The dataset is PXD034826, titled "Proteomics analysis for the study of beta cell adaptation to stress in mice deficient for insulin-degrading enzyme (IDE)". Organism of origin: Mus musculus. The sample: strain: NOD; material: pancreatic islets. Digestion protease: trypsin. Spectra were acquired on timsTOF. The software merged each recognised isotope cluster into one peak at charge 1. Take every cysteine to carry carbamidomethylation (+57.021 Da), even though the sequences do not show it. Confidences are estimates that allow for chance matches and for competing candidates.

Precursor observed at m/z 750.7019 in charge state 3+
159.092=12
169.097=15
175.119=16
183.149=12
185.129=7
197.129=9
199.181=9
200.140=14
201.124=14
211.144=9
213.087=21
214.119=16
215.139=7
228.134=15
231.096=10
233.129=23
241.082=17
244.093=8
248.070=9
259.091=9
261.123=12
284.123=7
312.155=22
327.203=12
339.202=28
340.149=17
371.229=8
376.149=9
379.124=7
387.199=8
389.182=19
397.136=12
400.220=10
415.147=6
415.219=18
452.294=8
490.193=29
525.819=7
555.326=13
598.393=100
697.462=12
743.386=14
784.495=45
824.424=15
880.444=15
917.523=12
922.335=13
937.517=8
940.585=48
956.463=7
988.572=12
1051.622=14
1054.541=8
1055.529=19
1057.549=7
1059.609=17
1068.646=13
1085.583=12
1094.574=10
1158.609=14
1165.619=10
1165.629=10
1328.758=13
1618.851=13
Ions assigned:
y5+: 598.393
y6+ +V: 697.462
y7+ +S: 784.495
y9+ +GV: 940.585
y10+ +Q: 1068.646
y12+ +PY: 1328.758
b2+ +EE: 259.091
b8+: 922.335
y3-NH3+: 371.229
y10-NH3+: 1051.622
y10-H2O++: 525.819
b2-H2O+: 241.082
b4-H2O+: 415.147
a2+: 231.096
int. PLQ: 339.202
int. PDY: 376.149
int. PYQ: 389.182
int. PDYN: 490.193
ID: EESSPDYNPYQGVSVPLQLK, very likely
Modified residues: none
Calculated monoisotopic mass: 2249.0852 Da
Mass error: -0.6 ppm
Bond coverage: 7 of 19
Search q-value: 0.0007